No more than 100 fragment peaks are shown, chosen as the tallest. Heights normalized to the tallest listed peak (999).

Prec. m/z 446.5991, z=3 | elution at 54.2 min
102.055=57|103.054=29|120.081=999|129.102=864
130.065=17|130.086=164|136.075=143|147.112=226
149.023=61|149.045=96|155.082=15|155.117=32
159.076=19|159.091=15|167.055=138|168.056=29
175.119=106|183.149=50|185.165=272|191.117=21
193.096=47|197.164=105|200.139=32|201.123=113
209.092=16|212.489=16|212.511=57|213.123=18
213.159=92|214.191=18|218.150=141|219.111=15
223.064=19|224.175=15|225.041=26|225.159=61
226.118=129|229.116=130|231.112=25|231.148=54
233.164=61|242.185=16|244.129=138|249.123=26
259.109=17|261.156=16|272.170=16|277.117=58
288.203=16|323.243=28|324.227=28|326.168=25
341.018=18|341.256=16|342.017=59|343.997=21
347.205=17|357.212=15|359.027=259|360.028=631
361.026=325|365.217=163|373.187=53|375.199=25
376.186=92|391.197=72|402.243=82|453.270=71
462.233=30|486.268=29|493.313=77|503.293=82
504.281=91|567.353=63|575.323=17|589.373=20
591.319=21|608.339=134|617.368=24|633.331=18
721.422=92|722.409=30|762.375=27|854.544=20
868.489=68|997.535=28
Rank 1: KLVEFLDKFAK
Assignment confidence: 0.99
Modified residues: none | Monoisotopic mass: 1336.7755 Da | Precursor error: -0.0 ppm | Explained intensity: 49% | Cleavages seen: 9 of 10 | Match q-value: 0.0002 | Source protein: ATP synthase subunit alpha (atpA, A0A1I7NTI0) | Location: 495-505 | Order not shown by the fragments: K1-L2
Annotated peaks: 147.112 y(1), 218.150 y(2), 365.217 y(3), 493.313 y(4), 608.339 y(5), 721.422 y(6), 868.489 y(7), 997.535 y(8), 242.185 b(2), 341.256 b(3), 617.368 b(5), 129.102 y(1)-H2O, 130.086 y(1)-NH3, 200.139 y(2)-H2O, 201.123 y(2)-NH3, 347.205 y(3)-H2O, 591.319 y(5)-NH3, 224.175 b(2)-H2O, 225.159 b(2)-NH3, 323.243 b(3)-H2O, 324.227 b(3)-NH3, 453.270 b(4)-NH3, 357.212 b(6)-NH3++, 214.191 a(2), 589.373 a(5), 376.186 internal-VEF, 391.197 internal-DKF, 462.233 internal-DKFA, 504.281 internal-FLDK, 102.055 immonium E, 120.081 immonium F

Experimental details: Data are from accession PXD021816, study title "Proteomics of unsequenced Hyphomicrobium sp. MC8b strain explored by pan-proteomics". The sample was obtained from Hyphomicrobium sp. MC8b. Conditions of this sample: strain: MC8b; material: cells; medium: mineral minimal medium; time: exponential phase; genome: PRJEB40967. Proteolytic enzyme: trypsin. Run on Q Exactive HF.